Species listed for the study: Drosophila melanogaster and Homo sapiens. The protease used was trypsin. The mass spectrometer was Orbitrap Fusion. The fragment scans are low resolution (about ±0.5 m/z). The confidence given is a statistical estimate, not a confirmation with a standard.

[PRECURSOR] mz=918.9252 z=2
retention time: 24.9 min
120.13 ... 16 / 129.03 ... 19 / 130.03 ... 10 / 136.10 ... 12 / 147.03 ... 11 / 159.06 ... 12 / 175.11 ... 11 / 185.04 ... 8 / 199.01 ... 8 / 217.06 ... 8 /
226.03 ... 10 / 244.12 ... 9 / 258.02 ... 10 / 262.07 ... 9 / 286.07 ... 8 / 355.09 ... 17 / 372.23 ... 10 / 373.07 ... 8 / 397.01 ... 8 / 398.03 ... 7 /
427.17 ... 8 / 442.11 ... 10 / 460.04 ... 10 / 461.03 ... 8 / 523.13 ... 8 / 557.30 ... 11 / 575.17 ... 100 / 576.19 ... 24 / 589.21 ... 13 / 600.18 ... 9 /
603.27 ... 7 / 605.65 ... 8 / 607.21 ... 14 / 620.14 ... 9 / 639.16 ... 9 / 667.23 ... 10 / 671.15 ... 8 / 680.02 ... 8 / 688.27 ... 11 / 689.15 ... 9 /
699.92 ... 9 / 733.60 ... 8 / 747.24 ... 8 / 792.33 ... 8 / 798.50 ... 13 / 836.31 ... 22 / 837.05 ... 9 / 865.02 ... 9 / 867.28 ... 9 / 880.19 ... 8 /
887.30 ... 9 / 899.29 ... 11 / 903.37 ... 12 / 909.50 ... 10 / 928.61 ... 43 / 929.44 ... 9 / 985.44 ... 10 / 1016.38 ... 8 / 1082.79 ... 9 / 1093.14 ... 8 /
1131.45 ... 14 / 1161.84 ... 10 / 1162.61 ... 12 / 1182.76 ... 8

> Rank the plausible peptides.
ESENFVDLSQIPC(+57.02)NGK, 99%

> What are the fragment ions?
575.17 -> y5; 576.19 -> y5 M+1; 129.03 -> y1-H2O; 120.13 -> Imm-F; 607.21 -> b5; 1131.45 -> y10 or b10-H2O; 589.21 -> b5-H2O; 903.37 -> y8; 688.27 -> y6; 147.03 -> y1; 442.11 -> b4-H2O; 460.04 -> b4; 199.01 -> b2-H2O; 1016.38 -> y9; 217.06 -> b2; 671.15 -> y6-NH3

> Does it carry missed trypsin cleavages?
Count: 0.

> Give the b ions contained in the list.
b2, b4 and b5.

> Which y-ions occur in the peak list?
y1, y5, y6, y8 and y9.

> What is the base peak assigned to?
m/z 575.17 = y5; the last 5 residues (PCNGK), charge 1+.